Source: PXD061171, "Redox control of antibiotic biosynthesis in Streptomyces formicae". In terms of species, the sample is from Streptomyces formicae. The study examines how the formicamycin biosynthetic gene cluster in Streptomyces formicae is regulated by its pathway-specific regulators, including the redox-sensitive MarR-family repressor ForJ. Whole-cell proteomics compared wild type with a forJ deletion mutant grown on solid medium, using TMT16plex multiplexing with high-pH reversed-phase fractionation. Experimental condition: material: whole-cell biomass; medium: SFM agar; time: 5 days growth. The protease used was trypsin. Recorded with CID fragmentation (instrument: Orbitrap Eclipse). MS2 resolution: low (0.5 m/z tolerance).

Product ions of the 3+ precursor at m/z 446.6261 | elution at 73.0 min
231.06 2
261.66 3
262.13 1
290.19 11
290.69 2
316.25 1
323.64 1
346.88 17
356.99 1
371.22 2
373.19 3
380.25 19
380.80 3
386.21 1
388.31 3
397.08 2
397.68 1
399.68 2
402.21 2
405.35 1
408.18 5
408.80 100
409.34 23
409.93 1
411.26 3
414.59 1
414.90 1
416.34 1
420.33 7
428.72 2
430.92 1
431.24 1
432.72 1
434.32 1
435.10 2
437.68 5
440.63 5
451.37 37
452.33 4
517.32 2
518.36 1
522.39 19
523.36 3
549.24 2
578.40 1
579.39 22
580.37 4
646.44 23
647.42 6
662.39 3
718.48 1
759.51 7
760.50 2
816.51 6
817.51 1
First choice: [TMTpro]-LVELGAK[TMTpro]
Probability correct: 99%
Runners-up: none
PTMs: a TMTpro tag on the N-terminus and a TMTpro tag on K7 | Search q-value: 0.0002 | Protein match: UDP-N-acetylglucosamine 1-carboxyvinyltransferase (murA, A0A291Q9L6) | Precursor neutral mass: 1336.856 Da
Fragment ions:
| m/z | ion |
|---|---|
| 261.66 | y2++ |
| 290.19 | y3++ |
| 346.88 | y4++ |
| 371.22 | b4-H2O++ |
| 380.25 | b4++ |
| 408.80 | b5++ |
| 411.26 | y5++ |
| 451.37 | y1 |
| 452.33 | y1 iso1 |
| 517.32 | b2 |
| 522.39 | y2 |
| 523.36 | y2 iso1 |
| 579.39 | y3 |
| 580.37 | y3 iso1 |
| 646.44 | b3 |
| 647.42 | b3 iso1 |
| 759.51 | b4 |
| 760.50 | b4 iso1 |
| 816.51 | b5 |
| 817.51 | b5 iso1 |